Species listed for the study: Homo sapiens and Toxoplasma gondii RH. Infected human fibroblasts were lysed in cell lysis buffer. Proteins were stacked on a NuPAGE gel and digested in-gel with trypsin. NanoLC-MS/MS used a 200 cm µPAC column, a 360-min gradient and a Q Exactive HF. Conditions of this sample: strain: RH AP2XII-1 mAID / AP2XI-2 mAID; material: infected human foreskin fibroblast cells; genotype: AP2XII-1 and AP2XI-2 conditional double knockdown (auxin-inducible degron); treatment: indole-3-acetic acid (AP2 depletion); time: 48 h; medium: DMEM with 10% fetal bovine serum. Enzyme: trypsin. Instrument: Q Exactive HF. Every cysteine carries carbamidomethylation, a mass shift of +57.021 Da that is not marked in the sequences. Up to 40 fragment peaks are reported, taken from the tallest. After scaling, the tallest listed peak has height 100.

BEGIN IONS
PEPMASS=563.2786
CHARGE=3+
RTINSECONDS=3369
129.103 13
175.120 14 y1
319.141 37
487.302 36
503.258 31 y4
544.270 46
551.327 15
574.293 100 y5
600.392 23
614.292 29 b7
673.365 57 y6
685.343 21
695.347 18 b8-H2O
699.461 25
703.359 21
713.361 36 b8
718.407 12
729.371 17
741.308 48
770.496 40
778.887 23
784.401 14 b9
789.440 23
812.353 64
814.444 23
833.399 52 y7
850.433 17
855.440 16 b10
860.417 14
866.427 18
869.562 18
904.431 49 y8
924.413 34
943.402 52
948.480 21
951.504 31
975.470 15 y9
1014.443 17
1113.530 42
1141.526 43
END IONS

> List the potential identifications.
AGSQQAAVAACVAEAQR (almost certain)